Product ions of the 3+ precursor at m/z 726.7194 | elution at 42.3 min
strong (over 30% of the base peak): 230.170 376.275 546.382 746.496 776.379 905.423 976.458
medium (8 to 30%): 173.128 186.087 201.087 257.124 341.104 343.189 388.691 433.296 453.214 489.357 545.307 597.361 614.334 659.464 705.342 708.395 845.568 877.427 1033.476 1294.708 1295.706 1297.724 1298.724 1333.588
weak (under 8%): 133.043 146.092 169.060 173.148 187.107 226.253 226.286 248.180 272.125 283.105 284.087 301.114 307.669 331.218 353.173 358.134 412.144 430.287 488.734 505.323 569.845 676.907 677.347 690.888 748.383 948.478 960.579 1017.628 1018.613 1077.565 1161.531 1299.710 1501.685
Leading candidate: [TMT6plex]-TVDC[Carbamidomethyl]AEAGQGDVSIGIK[TMT6plex] (99%)
Chemical formula: C86[13C]8H158N22[15N]2O32S | Calculated monoisotopic mass: 2177.1404 Da | Mass error: -1.8 ppm | Share of listed intensity explained: 72% | Bond coverage: 16 of 16 | Neutral mass: 2177.136 Da | Cleavage: one end was not made by the enzyme | Order not shown by the fragments: none
Labelled peaks:
m/z 376.275: y1
m/z 489.357: y2
m/z 546.382: y3
m/z 659.464: y4
m/z 746.496: y5
m/z 845.568: y6
m/z 960.579: y7
m/z 331.218: b1
m/z 430.287: b2
m/z 545.307: b3
m/z 705.342: b4
m/z 776.379: b5
m/z 905.423: b6
m/z 976.458: b7
m/z 1033.476: b8
m/z 1161.531: b9
m/z 1333.588: b11
m/z 1501.685: b13-H2O
m/z 677.347: a4
m/z 748.383: a5
m/z 877.427: a6
m/z 186.087: int(GQ)
m/z 187.107: int(VS)
m/z 201.087: int(AE)
m/z 257.124: int(AGQ)
m/z 272.125: int(AEA)
m/z 301.114: int(QGD)
m/z 358.134: int(GQGD)
m/z 133.043: imm C(cam)
m/z 230.170: whole tag

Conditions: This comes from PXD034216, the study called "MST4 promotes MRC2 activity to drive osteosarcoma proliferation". The sample was prepared from Homo sapiens. Proteins were digested with trypsin. The mass spectrometer used was Orbitrap Fusion, with HCD as the fragmentation method.